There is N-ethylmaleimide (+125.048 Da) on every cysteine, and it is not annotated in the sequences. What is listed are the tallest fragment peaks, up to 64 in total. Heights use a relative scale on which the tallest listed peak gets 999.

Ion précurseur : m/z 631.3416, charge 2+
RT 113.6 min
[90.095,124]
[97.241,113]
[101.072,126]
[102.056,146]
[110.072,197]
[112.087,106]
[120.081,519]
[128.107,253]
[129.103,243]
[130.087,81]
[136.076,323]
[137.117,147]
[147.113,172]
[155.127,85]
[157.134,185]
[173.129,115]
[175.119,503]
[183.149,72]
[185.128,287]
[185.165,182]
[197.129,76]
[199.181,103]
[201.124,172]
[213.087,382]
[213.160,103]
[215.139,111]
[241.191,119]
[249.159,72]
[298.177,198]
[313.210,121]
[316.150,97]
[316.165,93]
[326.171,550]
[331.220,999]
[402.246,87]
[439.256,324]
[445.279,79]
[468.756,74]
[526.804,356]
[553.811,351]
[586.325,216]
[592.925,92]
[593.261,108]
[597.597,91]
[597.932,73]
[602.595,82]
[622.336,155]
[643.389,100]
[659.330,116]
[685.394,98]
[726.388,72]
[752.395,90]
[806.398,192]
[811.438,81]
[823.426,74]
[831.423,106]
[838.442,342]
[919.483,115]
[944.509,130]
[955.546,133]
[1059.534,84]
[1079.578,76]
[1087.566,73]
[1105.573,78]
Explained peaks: 175.119 -> y1 +R | 331.220 -> y2 +R | 823.426 -> y6 | 468.756 -> y7^2 +L | 553.811 -> y9^2 +GI | 213.087 -> b2 +(+26)-EG | 326.171 -> b3 +I | 439.256 -> b4 +L | 586.325 -> b5 +F | 685.394 -> b6 +V | 1087.566 -> b9 +MDR | 313.210 -> y2-H2O | 659.330 -> y5-NH3 | 806.398 -> y6-NH3 | 919.483 -> y7-NH3 | 298.177 -> a3 | 622.336 -> prec-H2O^2 | 102.056 -> immonium E | 112.087 -> immonium R-NH3 | 120.081 -> immonium F
Suggested sequence: (+26)-EGILFVMDRR
Assignment confidence: probable, 90%
Modified residues: an acetaldehyde adduct on the N-terminus | Calculated monoisotopic mass: 1260.6649 Da | Error: +3.0 ppm | Explained intensity: 47% | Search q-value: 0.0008 | Species: Drosophila melanogaster | Neutral mass: 1260.669 Da | Order not fixed by the main ion series: M7-D8

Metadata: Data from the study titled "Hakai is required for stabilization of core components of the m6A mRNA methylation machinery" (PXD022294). This sample is of Drosophila melanogaster origin. Conditions of this sample: strain: S2R+; material: cells; silac mix: Hakai knockdown (heavy) vs lacZ control knockdown (light), forward. The sample was digested using trypsin. The spectra come from Q Exactive Plus, and fragmentation was by HCD.